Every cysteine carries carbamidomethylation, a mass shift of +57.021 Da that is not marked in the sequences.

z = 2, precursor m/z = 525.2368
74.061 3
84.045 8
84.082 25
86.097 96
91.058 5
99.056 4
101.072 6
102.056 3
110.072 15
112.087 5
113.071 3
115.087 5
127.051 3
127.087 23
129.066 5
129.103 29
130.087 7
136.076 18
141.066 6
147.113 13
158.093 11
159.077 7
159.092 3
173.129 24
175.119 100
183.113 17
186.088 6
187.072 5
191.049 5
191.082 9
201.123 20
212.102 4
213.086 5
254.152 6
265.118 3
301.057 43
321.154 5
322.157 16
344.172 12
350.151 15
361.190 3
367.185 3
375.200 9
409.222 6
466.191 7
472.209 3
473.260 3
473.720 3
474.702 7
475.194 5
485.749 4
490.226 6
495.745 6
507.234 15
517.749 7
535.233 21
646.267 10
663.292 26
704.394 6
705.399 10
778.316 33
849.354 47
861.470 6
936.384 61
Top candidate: LSADQCAER
How sure: 99%
Not ruled out: none in contention
PTMs: only the fixed ones; Molecular formula: C40H68N14O17S; Calculated mass: 1048.4608 Da; Cleavages seen: 7 of 8; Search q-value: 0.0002; Protein's organism: Enterobacter cloacae; Neutral mass: 1048.459 Da
Peaks accounted for: [(175.119, "y1"), (375.200, "y3"), (535.233, "y4"), (663.292, "y5"), (778.316, "y6"), (849.354, "y7"), (936.384, "y8"), (201.123, "b2"), (158.093, "y1-NH3"), (646.267, "y5-NH3"), (183.113, "b2-H2O"), (254.152, "b3-H2O"), (173.129, "a2"), (141.066, "internal SA-H2O"), (159.077, "internal SA"), (187.072, "internal AD"), (84.045, "imm(E-H2O)"), (86.097, "imm(L/I)"), (101.072, "imm(Q)"), (102.056, "imm(E)"), (112.087, "imm(R-NH3)")]

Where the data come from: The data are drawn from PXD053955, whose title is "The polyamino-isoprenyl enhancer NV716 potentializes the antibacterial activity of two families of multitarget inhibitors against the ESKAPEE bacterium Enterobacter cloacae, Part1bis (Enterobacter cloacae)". The sample comes from Enterobacter cloacae. The study tests whether the membrane-permeabilizing enhancer NV716 lets oxadiazolone (OX) and cyclipostin/cyclophostin (CyC) inhibitors act on Enterobacter cloacae. It identifies their protein targets by click-chemistry activity-based protein profiling. Cultures were treated with alkyne probes iBPyneOX or CyC32yne plus NV716, or DMSO plus NV716 as the control. Biotin-clicked proteins were enriched on streptavidin and compared by label-free quantification. Recorded for this sample: strain: ATCC 23355; material: cell lysate; extract: streptavidin enrichment of click-labelled proteins. Digestion protease: trypsin. Instrument of acquisition: Q Exactive Plus. Processing: isotope clusters collapsed and converted to charge 1; other peaks left as measured.